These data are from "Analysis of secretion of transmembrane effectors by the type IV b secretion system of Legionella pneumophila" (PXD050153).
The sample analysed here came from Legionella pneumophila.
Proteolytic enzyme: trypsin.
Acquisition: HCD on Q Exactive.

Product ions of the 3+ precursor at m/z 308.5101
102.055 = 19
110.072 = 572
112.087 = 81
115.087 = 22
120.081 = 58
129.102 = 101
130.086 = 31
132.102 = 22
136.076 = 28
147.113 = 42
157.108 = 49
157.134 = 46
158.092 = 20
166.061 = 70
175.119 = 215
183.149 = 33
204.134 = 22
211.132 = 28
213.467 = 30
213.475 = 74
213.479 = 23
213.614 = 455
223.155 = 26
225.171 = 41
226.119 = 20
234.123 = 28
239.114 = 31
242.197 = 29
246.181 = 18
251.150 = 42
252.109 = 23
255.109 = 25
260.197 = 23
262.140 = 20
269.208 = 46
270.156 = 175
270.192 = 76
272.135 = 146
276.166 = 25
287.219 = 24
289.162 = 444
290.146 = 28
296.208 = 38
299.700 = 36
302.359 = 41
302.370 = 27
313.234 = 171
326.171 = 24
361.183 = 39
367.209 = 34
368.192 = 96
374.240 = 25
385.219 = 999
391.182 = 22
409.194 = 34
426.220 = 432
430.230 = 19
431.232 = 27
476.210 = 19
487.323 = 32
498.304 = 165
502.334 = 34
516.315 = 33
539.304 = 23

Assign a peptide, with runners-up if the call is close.
1. RLDIHNR - 0.99

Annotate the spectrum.
110.072 imm(H); 112.087 imm(R-NH3); 157.108 y1-H2O+; 158.092 y1-NH3+; 175.119 y1+; 213.614 y3++; 223.155 internal IH-CO; 242.197 a2+; 251.150 internal IH; 252.109 internal HN; 270.156 y4++; 270.192 b2+; 272.135 y2-NH3+; 289.162 y2+; 367.209 b3-H2O+; 368.192 b3-NH3+; 385.219 b3+; 409.194 y3-NH3+; 426.220 y3+; 498.304 b4+; 539.304 y4+

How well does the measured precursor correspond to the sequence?
By calculation the m/z is 308.5105, which means an error of -1.3 ppm.